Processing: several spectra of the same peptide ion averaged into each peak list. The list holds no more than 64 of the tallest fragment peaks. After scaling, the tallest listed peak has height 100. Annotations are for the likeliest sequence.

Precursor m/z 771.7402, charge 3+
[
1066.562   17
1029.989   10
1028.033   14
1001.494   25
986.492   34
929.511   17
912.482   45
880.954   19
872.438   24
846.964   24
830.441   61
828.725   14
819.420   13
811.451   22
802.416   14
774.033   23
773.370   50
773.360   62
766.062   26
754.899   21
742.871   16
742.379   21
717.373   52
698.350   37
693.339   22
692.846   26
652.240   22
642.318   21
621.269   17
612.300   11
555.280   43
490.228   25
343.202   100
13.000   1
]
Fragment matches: [(343.202, "y3"), (490.228, "b4"), (555.280, "y5"), (621.269, "b5"), (642.318, "PTQMAL internal"), (692.846, "b12++"), (693.339, "b12++ isotope"), (698.350, "y12++"), (717.373, "y19+++"), (742.379, "b13++"), (742.871, "b13++ isotope"), (754.899, "y13++"), (766.062, "prec-NH3+++"), (802.416, "y14-H2O++"), (811.451, "y14++"), (830.441, "y7"), (846.964, "y15++"), (912.482, "y16++"), (929.511, "y8"), (1066.562, "y9")]
Candidate: YPTQMALIESLHVFKPDPAR
Confidence in the match: secure, 99%
Not ruled out: -
Formula: C106H165N27O29S; Calculated monoisotopic mass: 2312.1987 Da; Share of listed intensity explained: 66%; Bond coverage: 11 of 19; Residues whose order the peaks leave open: P2-Q4, E9-L11, F14-K15, P16-D17, P18-R20

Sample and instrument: The biological source of the sample is Zea mays. How were the ions fragmented? By CID.